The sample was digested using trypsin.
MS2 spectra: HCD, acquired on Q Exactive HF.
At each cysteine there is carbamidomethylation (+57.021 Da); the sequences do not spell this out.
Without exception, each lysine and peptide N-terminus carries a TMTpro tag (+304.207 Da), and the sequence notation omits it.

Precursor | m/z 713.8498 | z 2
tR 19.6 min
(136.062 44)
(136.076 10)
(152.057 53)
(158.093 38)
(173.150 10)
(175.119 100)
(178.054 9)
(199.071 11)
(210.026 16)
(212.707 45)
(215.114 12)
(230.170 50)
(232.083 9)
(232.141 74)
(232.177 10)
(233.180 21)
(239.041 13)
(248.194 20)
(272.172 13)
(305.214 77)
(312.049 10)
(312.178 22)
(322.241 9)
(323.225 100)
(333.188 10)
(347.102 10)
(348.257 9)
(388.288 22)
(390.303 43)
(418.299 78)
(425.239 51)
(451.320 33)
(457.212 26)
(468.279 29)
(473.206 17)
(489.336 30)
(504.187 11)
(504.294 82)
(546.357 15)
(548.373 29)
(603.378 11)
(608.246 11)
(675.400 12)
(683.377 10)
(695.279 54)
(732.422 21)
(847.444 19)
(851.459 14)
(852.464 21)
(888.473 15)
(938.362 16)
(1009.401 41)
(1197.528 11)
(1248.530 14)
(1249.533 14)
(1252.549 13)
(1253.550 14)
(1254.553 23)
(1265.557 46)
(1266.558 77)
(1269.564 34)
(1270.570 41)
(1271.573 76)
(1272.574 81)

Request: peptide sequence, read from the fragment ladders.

From precursor m/z 713.8498 and charge 2+, the neutral mass comes to 1425.685 Da.

Starting from water plus a proton (19.018), the y series reads from the C-terminus:
y1 175.119: +156.101 = R
y2 232.141: +57.022 = G
y(n) 608.246: +376.105 = an unread stretch
y(n) 695.279: +87.033 = S
y(n) 938.362: +243.083 = a mass that would fit D + Q, or E + N, or G + W
y(n) 1009.401: +71.039 = A
From the final y ion to the full peptide (MH+): 417.29 = L/I with the terminal +304.21

b series (read from the N-terminus; start 1.007, a proton):
b1 418.299: +417.292 = L/I with the terminal +304.21
b2 489.336: +71.037 = A
b3 546.357: +57.021 = G
b4 603.378: +57.021 = G
b5 732.422: +129.044 = E

Putting the steps together: LAGGES[376.105]GR. This is not a full sequence. Leu and Ile weigh the same, so both are written L.

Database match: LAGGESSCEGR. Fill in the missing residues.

Gap 376.105 -> SC[Carbamidomethyl]E (376.105)
The whole peptide comes to 1425.684 Da, against 1425.685 measured.

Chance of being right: 99%
Peaks accounted for: 175.12 y1, 418.30 b1, 305.21 tag ion, 232.14 y2, 695.28 y6, 390.30 a1, 1009.40 y10, 158.09 y1-NH3, 489.34 b2, 732.42 b5, 938.36 y9, 546.36 b3, 888.47 b7-H2O, 215.11 y2-NH3, 603.38 b4, 504.19 y4-NH3, 608.25 y5, 347.10 int CEG